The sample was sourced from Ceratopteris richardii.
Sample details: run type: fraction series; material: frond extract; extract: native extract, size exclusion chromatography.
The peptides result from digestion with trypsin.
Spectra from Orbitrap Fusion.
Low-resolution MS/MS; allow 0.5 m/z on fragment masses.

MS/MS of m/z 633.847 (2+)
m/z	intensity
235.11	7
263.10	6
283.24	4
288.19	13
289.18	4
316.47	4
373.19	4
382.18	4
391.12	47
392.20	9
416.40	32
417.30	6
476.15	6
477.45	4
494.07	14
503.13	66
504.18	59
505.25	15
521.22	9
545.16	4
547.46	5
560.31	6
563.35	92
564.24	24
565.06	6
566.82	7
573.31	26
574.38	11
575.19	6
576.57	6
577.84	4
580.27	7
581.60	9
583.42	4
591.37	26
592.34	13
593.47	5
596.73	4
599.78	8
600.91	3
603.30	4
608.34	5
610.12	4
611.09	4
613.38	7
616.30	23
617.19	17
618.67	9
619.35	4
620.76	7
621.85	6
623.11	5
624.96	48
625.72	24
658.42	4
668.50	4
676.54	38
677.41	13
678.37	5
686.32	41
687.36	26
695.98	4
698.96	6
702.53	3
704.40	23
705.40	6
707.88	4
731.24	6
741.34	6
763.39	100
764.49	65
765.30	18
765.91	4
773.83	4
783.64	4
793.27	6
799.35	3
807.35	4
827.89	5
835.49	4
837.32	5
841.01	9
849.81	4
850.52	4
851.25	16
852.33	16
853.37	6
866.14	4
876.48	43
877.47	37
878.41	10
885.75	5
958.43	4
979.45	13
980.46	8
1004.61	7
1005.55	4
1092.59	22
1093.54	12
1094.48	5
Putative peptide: DFQISLFQLR, probability 99%
Calculated mass: 1265.6768 Da
Matched intensity: 56%
Cleavages seen: 8 of 9
Source protein: Acyl-coenzyme A oxidase (KP509_11G062900, A0A8T2TVA4)
Taxon: Ceratopteris richardii
Order not fixed by the main ion series: D1-F2
Interpreted peaks: 235.11 is a2, 263.10 is b2, 288.19 is y2, 373.19 is b3-H2O, 391.12 is b3, 392.20 is b3 13C, 416.40 is y3, 417.30 is y3 13C, 503.13 is y8^2, 563.35 is y4, 564.24 is y4 13C, 573.31 is b5-H2O, 574.38 is b5-H2O 13C, 591.37 is b5, 592.34 is b5 13C, 624.96 is precursor-H2O^2, 676.54 is y5, 677.41 is y5 13C, 686.32 is b6-H2O, 704.40 is b6, 705.40 is b6 13C, 763.39 is y6, 851.25 is b7, 876.48 is y7, 979.45 is b8, 980.46 is b8 13C, 1004.61 is y8, 1005.55 is y8 13C, 1092.59 is b9, 1093.54 is b9 13C